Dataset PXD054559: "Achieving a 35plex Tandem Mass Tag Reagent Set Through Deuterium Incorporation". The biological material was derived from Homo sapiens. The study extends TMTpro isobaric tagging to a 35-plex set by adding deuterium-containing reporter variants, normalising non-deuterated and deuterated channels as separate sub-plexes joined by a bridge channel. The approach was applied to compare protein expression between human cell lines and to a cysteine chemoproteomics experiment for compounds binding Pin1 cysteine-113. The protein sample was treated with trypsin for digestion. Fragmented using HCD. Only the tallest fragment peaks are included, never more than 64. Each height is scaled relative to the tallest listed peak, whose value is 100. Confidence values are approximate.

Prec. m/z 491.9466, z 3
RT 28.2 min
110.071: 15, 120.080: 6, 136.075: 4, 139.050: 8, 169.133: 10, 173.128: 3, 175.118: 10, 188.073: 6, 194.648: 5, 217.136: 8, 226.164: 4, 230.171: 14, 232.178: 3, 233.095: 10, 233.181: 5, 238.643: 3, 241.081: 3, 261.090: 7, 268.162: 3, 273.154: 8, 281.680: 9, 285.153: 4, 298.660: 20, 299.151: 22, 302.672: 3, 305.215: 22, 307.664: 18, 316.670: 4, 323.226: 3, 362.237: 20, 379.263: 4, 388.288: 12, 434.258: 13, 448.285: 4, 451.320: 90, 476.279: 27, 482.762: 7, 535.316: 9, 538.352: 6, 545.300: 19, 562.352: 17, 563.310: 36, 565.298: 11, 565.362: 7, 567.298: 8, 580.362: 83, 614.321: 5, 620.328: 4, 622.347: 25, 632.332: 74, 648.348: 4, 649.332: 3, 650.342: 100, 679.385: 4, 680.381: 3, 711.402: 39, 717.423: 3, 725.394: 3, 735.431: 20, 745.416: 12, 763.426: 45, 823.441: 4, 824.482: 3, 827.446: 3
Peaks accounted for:
451.320,y1
226.164,y1++
580.362,y2
711.402,y3
824.482,y4
362.237,b1
476.279,b2
563.310,b3
650.342,b4
763.426,b5
562.352,y2-H2O
281.680,y2-H2O++
545.300,b3-H2O
632.332,b4-H2O
745.416,b5-H2O
448.285,a2
535.316,a3
622.347,a4
735.431,a5
233.095,internal ME-CO
261.090,internal ME
305.215,whole tag
Peptide call: (tmtpro)-GNSSLMEK(tmtpro) [99%]
Modifications: a TMTpro tag on the N-terminus and a TMTpro tag on K8
Chemical formula: C50[13C]14H110N12[15N]4O20S
Theoretical neutral mass: 1472.8154 Da
Error: +1.7 ppm
Explained intensity: 70%
Protein match: Biorientation of chromosomes in cell division protein 1-like 1 (BOD1L1, Q8NFC6)
Residues: 1057-1064